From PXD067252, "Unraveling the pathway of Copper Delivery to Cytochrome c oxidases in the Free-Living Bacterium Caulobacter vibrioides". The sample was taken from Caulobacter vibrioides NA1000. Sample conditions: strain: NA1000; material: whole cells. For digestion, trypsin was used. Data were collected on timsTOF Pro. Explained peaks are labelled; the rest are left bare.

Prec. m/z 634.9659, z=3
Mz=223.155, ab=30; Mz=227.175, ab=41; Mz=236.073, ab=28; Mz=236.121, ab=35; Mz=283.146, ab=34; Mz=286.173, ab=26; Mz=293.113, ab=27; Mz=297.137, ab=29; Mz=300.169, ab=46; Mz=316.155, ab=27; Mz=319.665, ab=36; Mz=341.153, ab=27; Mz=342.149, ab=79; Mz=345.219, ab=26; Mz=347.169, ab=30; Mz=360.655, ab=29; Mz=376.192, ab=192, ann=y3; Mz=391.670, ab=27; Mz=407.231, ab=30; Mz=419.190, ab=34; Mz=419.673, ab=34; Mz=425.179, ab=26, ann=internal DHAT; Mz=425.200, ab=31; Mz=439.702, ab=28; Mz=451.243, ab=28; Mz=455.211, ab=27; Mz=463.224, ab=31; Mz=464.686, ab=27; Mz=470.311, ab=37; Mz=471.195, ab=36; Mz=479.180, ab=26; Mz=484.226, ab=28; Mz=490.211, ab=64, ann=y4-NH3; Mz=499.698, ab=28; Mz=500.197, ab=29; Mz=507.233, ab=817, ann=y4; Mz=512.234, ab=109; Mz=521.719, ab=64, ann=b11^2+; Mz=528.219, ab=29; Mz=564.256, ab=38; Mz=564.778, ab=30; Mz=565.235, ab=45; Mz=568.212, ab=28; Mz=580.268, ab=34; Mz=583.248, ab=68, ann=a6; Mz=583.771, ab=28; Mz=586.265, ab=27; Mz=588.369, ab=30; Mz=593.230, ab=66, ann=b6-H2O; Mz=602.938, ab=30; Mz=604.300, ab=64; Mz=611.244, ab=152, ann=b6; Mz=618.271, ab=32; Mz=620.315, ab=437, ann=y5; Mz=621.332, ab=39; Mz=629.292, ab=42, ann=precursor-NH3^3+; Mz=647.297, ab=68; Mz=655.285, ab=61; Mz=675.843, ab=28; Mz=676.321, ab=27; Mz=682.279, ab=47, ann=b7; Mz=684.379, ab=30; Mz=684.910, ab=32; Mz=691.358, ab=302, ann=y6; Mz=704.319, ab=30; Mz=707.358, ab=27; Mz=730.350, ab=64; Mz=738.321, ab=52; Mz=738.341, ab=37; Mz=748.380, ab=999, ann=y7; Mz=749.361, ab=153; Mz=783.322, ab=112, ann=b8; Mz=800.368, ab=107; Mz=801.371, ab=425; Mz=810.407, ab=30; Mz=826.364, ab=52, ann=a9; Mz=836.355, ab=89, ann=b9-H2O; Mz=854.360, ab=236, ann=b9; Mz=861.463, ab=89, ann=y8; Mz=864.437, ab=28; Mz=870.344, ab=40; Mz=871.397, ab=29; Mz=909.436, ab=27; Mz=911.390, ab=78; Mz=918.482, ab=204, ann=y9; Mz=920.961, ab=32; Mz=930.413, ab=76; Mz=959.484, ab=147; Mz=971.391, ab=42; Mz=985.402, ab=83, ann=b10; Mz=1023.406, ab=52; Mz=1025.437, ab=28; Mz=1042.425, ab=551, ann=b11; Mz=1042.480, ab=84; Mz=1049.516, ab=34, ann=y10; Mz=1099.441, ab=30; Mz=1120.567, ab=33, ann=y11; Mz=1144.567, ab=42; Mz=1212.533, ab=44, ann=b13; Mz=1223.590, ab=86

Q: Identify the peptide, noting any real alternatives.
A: ATGEDHATAMGIGALMNSR [99%]

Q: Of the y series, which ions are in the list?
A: y3, y4, y5, y6, y7, y8, y9, y10 and y11.